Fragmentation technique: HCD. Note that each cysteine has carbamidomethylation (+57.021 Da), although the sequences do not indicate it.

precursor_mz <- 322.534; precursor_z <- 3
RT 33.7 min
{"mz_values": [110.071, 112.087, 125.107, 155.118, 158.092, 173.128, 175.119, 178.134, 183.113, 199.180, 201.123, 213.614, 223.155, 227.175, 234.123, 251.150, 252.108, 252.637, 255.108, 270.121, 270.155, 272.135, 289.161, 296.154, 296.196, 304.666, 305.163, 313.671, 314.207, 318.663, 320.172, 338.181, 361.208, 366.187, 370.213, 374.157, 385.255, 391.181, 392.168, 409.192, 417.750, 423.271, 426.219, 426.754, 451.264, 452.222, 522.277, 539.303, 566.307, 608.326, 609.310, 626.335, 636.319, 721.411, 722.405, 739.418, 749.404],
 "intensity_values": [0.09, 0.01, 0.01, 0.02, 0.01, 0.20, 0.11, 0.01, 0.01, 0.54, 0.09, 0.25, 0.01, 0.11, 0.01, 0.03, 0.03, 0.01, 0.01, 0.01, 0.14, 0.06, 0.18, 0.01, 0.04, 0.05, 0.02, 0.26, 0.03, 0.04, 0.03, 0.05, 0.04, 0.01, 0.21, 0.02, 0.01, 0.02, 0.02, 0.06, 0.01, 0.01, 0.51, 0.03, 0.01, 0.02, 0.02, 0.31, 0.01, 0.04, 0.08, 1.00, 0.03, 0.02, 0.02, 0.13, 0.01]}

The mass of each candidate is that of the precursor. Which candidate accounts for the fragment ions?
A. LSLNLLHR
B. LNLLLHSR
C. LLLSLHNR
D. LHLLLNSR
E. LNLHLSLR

Option C: LLLSLHNR.

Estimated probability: 99%
Explained peaks: y1+ 175.119, y2+ 289.161, y3+ 426.219, y3++ 213.614, y4+ 539.303, y4++ 270.155, y5+ 626.335, y5++ 313.671, y6+ 739.418, y6++ 370.213, y7++ 426.754, b2+ 227.175, y1-NH3+ 158.092, y2-NH3+ 272.135, y3-NH3+ 409.192, y4-NH3+ 522.277, y5-H2O+ 608.326, y5-NH3+ 609.310, y5-H2O++ 304.666, y6-H2O+ 721.411, y6-H2O++ 361.208, y7-H2O++ 417.750, a2+ 199.180, internal-LS-CO 173.128, internal-LS-H2O 183.113, internal-LS 201.123, internal-LH-CO 223.155, internal-LH 251.150, internal-HN 252.108, internal-LLS-H2O 296.196, internal-LLS 314.207, internal-SLH-H2O 320.172, internal-SLH 338.181, internal-LSLH 451.264, internal-SLHN 452.222, H immonium 110.071, R-NH3 immonium 112.087